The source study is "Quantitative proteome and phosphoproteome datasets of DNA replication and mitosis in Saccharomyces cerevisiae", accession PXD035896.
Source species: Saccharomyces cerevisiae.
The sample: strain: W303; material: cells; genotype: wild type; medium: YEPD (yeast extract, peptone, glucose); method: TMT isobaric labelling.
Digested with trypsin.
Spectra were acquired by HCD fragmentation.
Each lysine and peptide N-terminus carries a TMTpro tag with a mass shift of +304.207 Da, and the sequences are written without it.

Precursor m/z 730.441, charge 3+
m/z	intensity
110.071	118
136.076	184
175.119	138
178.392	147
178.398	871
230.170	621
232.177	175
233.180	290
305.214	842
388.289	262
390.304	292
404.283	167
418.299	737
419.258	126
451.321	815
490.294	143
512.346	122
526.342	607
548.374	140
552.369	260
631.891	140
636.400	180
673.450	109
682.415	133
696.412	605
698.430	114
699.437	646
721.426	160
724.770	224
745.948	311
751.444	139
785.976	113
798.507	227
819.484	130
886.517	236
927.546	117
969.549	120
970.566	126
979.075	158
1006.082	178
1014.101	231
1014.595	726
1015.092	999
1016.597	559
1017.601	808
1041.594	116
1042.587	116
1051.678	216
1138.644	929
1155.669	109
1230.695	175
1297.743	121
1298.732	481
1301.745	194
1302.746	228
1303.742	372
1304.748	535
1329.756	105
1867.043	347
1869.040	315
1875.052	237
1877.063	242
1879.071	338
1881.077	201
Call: ISNKPNEVFTK
Match probability: 99%
Other possibilities: none
Formula: C81[13C]21H168N18[15N]6O27 | Calculated monoisotopic mass: 2188.3037 Da | Explained intensity: 39% | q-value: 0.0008 | Protein: Altered inheritance of mitochondria protein 9, mitochondrial (AIM9, P40053) | Location: 36-46 | Observed mass: 2188.301 Da | Cleavage: one end was not made by the enzyme | Order not fixed by the main ion series: S2-N3
Fragment annotation:
  305.214 intact tag
  390.304 a1
  418.299 b1
  451.321 y1
  526.342 b4²⁺
  552.369 y2
  631.891 b6²⁺
  682.415 y3-NH3
  696.412 b7²⁺
  699.437 y3
  724.770 parent-NH3³⁺
  745.948 b8²⁺
  785.976 y8²⁺
  798.507 y4
  819.484 b9²⁺
  886.517 y10²⁺
  927.546 y5
  1041.594 y6
  1051.678 b4
  1138.644 y7